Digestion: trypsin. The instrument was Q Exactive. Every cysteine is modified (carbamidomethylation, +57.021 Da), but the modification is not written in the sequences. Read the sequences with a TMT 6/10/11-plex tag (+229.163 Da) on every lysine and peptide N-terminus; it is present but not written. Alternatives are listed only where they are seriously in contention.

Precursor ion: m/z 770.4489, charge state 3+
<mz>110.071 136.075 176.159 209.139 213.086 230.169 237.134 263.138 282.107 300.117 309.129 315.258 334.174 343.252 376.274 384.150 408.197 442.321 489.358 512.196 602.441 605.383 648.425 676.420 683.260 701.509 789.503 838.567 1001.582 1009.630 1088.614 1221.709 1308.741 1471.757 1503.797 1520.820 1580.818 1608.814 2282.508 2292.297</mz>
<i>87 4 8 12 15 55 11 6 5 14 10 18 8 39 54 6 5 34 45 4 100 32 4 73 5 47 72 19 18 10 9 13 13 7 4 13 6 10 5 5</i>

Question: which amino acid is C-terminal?
The residue is lysine (K).

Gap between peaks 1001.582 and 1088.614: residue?
Taking the difference yields 87.032, in agreement with serine (S), residue mass 87.032.

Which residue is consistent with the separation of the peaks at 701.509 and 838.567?
It works out to 137.058, which fits histidine (H) (residue mass 137.059).

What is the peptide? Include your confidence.
IVYALPDSPDGNHVLLK (0.99)

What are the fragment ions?
110.071 is immonium H, 136.075 is immonium Y, 209.139 is internal-HV-CO, 213.086 is internal-PD, 230.169 is whole tag, 237.134 is internal-HV, 263.138 is internal-VY, 282.107 is internal-PDS-H2O, 300.117 is internal-PDS, 309.129 is internal-GNH, 315.258 is a(1), 334.174 is internal-VYA, 343.252 is b(1), 376.274 is y(1), 384.150 is internal-PDGN, 408.197 is internal-GNHV, 442.321 is b(2), 489.358 is y(2), 512.196 is internal-PDSPD, 602.441 is y(3), 605.383 is b(3), 648.425 is a(4), 676.420 is b(4), 701.509 is y(4), 789.503 is b(5), 838.567 is y(5), 1001.582 is b(7), 1009.630 is y(7), 1088.614 is b(8), 1221.709 is y(9), 1308.741 is y(10), 1471.757 is b(12), 1503.797 is y(12)-NH3, 1520.820 is y(12), 1580.818 is a(13), 1608.814 is b(13)

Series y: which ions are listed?
y1, y2, y3, y4, y5, y7, y9, y10 and y12.

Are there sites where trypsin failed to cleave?
Missed sites: 0.

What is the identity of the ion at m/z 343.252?
At m/z 343.252 the ion is b(1), which denotes the first residue (I), charge 1+.